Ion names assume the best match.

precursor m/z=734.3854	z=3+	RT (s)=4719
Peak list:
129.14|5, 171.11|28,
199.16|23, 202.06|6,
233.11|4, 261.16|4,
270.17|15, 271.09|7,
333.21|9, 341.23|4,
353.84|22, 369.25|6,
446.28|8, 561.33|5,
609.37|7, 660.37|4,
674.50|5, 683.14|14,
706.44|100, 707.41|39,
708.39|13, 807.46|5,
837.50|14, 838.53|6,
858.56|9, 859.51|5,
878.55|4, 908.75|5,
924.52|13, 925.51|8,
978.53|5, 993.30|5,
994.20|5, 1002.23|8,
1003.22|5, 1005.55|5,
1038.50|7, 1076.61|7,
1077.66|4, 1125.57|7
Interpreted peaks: 333.21 is y3, 446.28 is y4, 609.37 is y5, 706.44 is y6, 353.84 is y6²⁺, 837.50 is y7, 924.52 is y8, 1038.50 is y9, 1125.57 is y10, 1002.23 is y18²⁺, 199.16 is b2, 270.17 is b3, 369.25 is b4, 858.56 is b8, 1005.55 is b9, 1076.61 is b10, 683.14 is b13²⁺, 878.55 is b16²⁺, 171.11 is a2, 341.23 is a4, 707.41 is y6 13C, 838.53 is y7 13C, 859.51 is b8 13C, 925.51 is y8 13C, 1077.66 is b10 13C
Top candidate: VVAVFKDVFASNSMPYIGTR [secure]
Chemical formula: C101H157N25O28S
Mass error: -0.3 ppm
Intensity explained: 82%
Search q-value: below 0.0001
From protein: Midasin (Mdn1, A2ANY6)
Location: 1985-2004
Protein's organism: Mus musculus
Neutral mass: 2200.134 Da
Residues the ladder does not order: F5-V8, G18-R20

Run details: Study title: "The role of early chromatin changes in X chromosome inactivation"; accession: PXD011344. The analysed material came from Mus musculus. Conditions of this sample: strain: TX1072 female embryonic stem cell line or derived clone; material: embryonic stem cell nuclear extract; extract: anti-FLAG immunoprecipitation, on-bead digest. Digestion: trypsin. The instrument in this experiment was Orbitrap Fusion; ions were fragmented by HCD. Fragment tolerance: 0.5 m/z.